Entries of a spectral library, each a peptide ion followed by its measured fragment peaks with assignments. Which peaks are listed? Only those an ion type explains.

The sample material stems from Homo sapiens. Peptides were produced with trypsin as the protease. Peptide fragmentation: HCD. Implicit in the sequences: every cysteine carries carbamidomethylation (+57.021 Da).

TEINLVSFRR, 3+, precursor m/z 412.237
102.056/53 (immonium E)
112.088/48 (immonium R-NH3)
120.082/113 (immonium F)
175.120/237 (y1)
200.140/107 (int. IN-CO)
203.104/532 (a2)
228.135/205 (int. IN)
231.098/240 (b2)
332.699/66 (y5^2+)
341.220/54 (int. INL)
389.242/140 (y6^2+)
437.750/66 (y7-NH3^2+)
446.263/448 (y7^2+)
502.805/1000 (y8^2+)
548.296/176 (y4-NH3)
558.322/135 (y9-H2O^2+)
565.323/106 (y4)
567.327/311 (y9^2+)
647.365/128 (y5-NH3)
664.392/59 (y5)
760.449/65 (y6-NH3)
874.492/77 (y7-NH3)
Estimated probability: 0.99

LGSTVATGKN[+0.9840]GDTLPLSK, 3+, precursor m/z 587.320
129.103/762 (y1-H2O)
143.118/351 (a2)
147.113/240 (y1)
171.113/694 (b2)
173.129/274 (int. TV-CO)
186.124/179 (int. GK)
201.124/212 (int. TV)
215.139/201 (int. TL)
234.145/326 (y2)
444.282/871 (y4)
616.331/331 (y12^2+)
651.849/746 (y13^2+)
701.383/379 (y14^2+)
751.907/284 (y15^2+)
795.422/439 (y16^2+)
814.929/211 (y17-H2O^2+)
823.934/1000 (y17^2+)
830.460/214 (y8)
945.486/417 (y9)
Estimated probability: 0.99

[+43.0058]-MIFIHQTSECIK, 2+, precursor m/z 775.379
110.072/228 (immonium H)
120.081/159 (immonium F)
129.102/223 (y1-H2O)
130.087/128 (y1-NH3)
147.113/221 (y1)
175.054/456 (b1)
260.197/94 (y2)
266.124/76 (int. HQ)
288.138/816 (b2)
420.227/118 (y3)
435.206/489 (b3)
501.737/389 (y8^2+)
631.816/245 (y10^2+)
636.302/105 (y5)
685.350/108 (b5)
688.353/159 (y11^2+)
737.352/397 (y6)
766.870/97 (p-NH3^2+)
847.404/83 (y7-H2O)
848.387/227 (y7-NH3)
865.410/405 (y7)
914.457/101 (b7)
984.461/89 (b8-NH3)
1002.468/1000 (y8)
1115.560/312 (y9)
1262.620/310 (y10)
Estimated probability: 0.99